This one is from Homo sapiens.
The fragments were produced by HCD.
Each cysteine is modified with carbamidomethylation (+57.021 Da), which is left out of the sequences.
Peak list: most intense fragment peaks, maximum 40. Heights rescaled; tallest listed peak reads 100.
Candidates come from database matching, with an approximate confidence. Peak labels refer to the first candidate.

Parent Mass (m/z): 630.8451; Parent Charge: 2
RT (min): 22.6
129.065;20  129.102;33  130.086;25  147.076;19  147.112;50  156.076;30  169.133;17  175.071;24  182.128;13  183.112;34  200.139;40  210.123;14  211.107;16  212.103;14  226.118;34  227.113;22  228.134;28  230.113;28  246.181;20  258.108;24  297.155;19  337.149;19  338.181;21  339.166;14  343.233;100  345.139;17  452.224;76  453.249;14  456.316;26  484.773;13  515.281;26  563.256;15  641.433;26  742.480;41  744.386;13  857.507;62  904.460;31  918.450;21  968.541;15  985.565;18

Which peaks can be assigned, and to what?
147.112 -> y1 +K, 246.181 -> y2 +V, 343.233 -> y3 +P, 456.316 -> y4 +L, 641.433 -> y6 +GK, 742.480 -> y7 +T, 857.507 -> y8 +D, 985.565 -> y9 +Q, 175.071 -> b2 +SS, 918.450 -> b9, 129.102 -> y1-H2O, 130.086 -> y1-NH3, 968.541 -> y9-NH3, 484.773 -> y9-NH3++, 258.108 -> b3-H2O, 147.076 -> a2, 212.103 -> internal-TQ-H2O, 230.113 -> internal-TQ, 345.139 -> internal-TQD

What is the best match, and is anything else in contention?
SSTQDTGKLPVK
Assignment confidence: confident
Other contenders: n/a

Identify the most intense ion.
That's y3 at m/z 343.233, in other words the last 3 residues (PVK), charge 1+.